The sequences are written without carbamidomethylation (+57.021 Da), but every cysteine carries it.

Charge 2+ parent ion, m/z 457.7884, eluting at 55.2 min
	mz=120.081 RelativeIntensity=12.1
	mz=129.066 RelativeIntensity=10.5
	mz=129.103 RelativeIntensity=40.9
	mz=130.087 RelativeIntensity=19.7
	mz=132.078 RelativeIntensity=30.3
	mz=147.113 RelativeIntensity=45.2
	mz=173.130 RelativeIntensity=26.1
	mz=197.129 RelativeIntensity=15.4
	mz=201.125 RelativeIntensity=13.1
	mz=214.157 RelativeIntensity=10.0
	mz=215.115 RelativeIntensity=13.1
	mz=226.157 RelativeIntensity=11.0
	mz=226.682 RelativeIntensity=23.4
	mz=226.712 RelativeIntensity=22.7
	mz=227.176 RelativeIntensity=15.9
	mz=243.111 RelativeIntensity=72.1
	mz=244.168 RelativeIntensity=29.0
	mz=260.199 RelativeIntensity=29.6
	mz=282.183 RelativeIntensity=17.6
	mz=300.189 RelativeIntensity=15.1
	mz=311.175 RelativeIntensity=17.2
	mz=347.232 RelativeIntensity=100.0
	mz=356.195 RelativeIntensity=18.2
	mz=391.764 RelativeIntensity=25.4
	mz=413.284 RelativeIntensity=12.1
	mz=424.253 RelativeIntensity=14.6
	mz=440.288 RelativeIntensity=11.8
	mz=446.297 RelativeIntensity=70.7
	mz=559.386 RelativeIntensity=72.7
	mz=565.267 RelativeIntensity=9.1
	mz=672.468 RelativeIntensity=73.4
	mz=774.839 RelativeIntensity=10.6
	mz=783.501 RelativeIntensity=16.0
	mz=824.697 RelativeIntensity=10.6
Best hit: GGQLLVSLK [near certain, 99%]
Modifications: none
Chemical formula: C41H75N11O12
Calculated monoisotopic mass: 913.5597 Da
Error: +2.8 ppm
Matched intensity: 70%
Backbone bonds with an ion: 6 of 8
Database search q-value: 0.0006
Source protein: U3 small nucleolar RNA-associated protein 15 homolog (UTP15, Q8TED0)
Residues: 237-245
Observed mass: 913.562 Da
Residues the ladder does not order: G1-Q3
Marked peaks: 147.113: y1; 260.199: y2; 347.232: y3; 446.297: y4; 559.386: y5; 672.468: y6; 243.111: b3; 356.195: b4; 129.103: y1-18; 130.087: y1-17; 783.501: y7-17; 391.764: y7-18^2; 215.115: a3; 173.130: internal-SL-28; 201.125: internal-SL; 227.176: internal-LL

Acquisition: The sample under study is from Homo sapiens. Sample conditions: strain: HEK293T; material: nuclear extract; extract: pull-down with biotinylated G4-containing core promoter DNA; treatment: vehicle (DMSO). Protease for the digest: trypsin. Precursors were fragmented using HCD; instrument: Orbitrap Exploris 480.